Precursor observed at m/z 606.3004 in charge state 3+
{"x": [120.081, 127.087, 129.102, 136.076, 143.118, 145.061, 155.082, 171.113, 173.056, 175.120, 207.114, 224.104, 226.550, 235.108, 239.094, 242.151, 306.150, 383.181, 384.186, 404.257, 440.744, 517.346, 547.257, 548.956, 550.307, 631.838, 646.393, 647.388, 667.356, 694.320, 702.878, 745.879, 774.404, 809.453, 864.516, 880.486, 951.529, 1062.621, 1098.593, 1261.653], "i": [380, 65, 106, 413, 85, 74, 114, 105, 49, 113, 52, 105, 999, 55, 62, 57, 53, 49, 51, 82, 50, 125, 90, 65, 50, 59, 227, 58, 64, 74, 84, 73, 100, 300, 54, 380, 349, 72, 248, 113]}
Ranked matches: {"DGPGSAAYFAAYELTKR": 0.99}
Mods: none
Monoisotopic mass: 1815.8792 Da
Mass error: +0.1 ppm
Explained intensity: 61%
Observed mass: 1815.879 Da
Order not shown by the fragments: D1-G2, S5-A7, T15-K16
Ions assigned: imm F 120.081, int GP-CO 127.087, imm Y 136.076, a(2) 145.061, int GP 155.082, b(2) 173.056, y(1) 175.120, int AY-CO 207.114, int AY 235.108, int PGSAA 384.186, y(3) 404.257, y(7)^2+ 440.744, y(4) 517.346, y(15)^3+ 548.956, y(5) 646.393, y(13)^2+ 745.879, y(14)^2+ 774.404, y(6) 809.453, y(7) 880.486, y(8) 951.529, y(9) 1098.593, y(10) 1261.653

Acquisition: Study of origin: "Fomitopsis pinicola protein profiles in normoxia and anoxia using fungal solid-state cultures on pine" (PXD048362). Sample: Fomitopsis pinicola. Proteins were digested with trypsin. MS/MS acquired on Orbitrap Exploris 480.